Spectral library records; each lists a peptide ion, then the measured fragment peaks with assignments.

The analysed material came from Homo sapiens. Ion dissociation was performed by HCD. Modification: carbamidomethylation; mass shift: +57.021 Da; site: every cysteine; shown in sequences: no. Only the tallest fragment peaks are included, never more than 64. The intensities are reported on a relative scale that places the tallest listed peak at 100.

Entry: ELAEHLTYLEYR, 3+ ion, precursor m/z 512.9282
110.072 38 immonium H
119.049 7
120.081 84
129.066 10
129.102 33
130.066 12
130.086 17
136.076 100 immonium Y
141.066 5
143.118 10
147.113 26
158.093 8 y1-NH3
159.092 8
170.060 7
173.092 4
173.128 43
175.119 27 y1
175.133 4
197.128 41
201.124 12
213.124 8
215.139 33 a2
223.155 4 HL-CO internal
225.123 9 b2-H2O
235.108 7
243.134 7 b2
244.165 29
245.076 4
249.098 4
249.163 5
251.150 10 HL internal
254.160 7
282.088 7
288.652 13
290.658 7 y4^2
320.135 4 AEH-H2O internal
321.155 4 y2-NH3
338.145 16 AEH internal
338.182 60 y2
418.730 12
449.212 7 y3-H2O
467.224 55 y3
534.267 8
538.783 4 y8-H2O^2
547.786 16 y8^2
552.274 7
562.260 20 b5-H2O
580.310 38 y4
611.806 10
630.807 8
647.822 12 y10^2
675.345 10 b6-H2O
689.380 10
690.383 11
716.349 4
743.371 21 y5
758.382 28
776.395 22 b7-H2O
795.408 6
837.452 9
844.421 21 y6
921.444 10
940.455 4
957.501 17 y7
Probability: 99%

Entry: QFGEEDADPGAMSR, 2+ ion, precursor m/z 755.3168
107.239 2
110.071 4
120.081 9 immonium F
129.102 9
136.076 13
147.113 2
175.119 8 y1
181.097 3
187.071 22 GE internal
203.119 2
230.130 6
231.112 10
248.139 18 a2
251.112 2
258.125 3 b2-H2O
259.108 3 b2-NH3
262.149 3 y2
276.134 4 b2
298.102 7 GEE-H2O internal
316.115 3 GEE internal
324.101 3
333.156 2 b3
362.133 3
393.191 8 y3
413.132 2
429.230 2
445.170 8 b4-NH3
556.204 2
574.222 2 b5-NH3
618.303 100 y6
620.299 6
647.232 2
727.222 2
733.332 3 y7
734.326 4
746.311 25 p-H2O^2
747.300 9
804.358 4 y8
805.378 2
874.322 15 b8-H2O
919.396 12 y9
1048.429 8 y10
1177.478 3 y11
1187.457 3
1234.494 13 y12
Probability: 99%

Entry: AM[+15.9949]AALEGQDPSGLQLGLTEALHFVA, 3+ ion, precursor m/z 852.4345
219.080 34 b2
242.150 29 LQ internal
285.134 34 HF internal
290.116 73 b3
299.170 15 GLQ internal
327.203 24
361.155 63 b4
398.218 12 LHF internal
410.239 28 b5-CH4SO
427.222 10
446.245 24 a5
448.842 14
473.252 55 y4
474.242 70 b5
483.255 40 PSGLQ internal
490.196 12
539.283 36 b6-CH4SO
543.231 10
552.279 16
568.326 26
572.752 12
596.338 13 PSGLQL internal
598.288 50
603.279 88 b6
657.370 26 y6
659.866 12
697.365 14
699.351 47
722.390 51
750.370 12
768.399 11 y7-H2O
783.369 16
784.361 28
786.409 31 y7
788.364 44 b8
790.897 10
798.409 27
812.428 28
835.457 26
869.456 95 y8-H2O
887.459 40 y8
897.433 11
903.383 74 b9
940.523 28
961.528 14
962.024 27
968.524 59
982.531 37 y9-H2O
1000.534 15 y9
1025.476 16
1057.564 100 y10
1081.602 27
1087.473 11 b11
1110.571 13 b22^2
1111.588 11
1126.477 15 b12-H2O
1144.493 80 b12
1170.654 28 y11
1171.636 14
1209.658 14
1257.585 35 b13
1258.572 35
1281.695 32 y12-NH3
1385.629 13 b14
Probability: 99%